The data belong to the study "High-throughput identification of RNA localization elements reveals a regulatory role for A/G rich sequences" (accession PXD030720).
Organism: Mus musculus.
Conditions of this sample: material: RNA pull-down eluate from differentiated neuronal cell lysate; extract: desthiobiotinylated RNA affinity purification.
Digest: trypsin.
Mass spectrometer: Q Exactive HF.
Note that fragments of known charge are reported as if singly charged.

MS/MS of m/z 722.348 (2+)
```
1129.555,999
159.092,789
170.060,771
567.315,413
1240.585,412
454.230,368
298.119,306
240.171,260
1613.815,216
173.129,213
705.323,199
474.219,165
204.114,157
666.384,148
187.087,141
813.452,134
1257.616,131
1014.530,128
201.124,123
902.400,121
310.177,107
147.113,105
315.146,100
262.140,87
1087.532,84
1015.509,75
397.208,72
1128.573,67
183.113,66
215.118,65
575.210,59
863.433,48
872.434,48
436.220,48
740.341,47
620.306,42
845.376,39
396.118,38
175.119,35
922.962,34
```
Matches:
- WQDSNFVLGSYK [very strong, 99%]
Theoretical neutral mass: 1442.6830 Da | Intensity explained: 58% | Bonds covered: 10 of 11 | Source protein: Putative E3 ubiquitin-protein ligase UNKL (Unkl, Q5FWH2) | Protein positions: 198-209 | Species: Mus musculus | Precursor neutral mass: 1442.681 Da | Residues whose order the peaks leave open: S4-N5
Fragment matches: 147.113 -> y1 | 159.092 -> immonium W | 298.119 -> b2-NH3 | 310.177 -> y2 | 315.146 -> b2 | 397.208 -> y3 | 436.220 -> y4-H2O | 454.230 -> y4 | 567.315 -> y5 | 620.306 -> y11-H2O++ | 666.384 -> y6 | 813.452 -> y7 | 1014.530 -> y9 | 1129.555 -> y10 | 1240.585 -> y11-NH3 | 1257.616 -> y11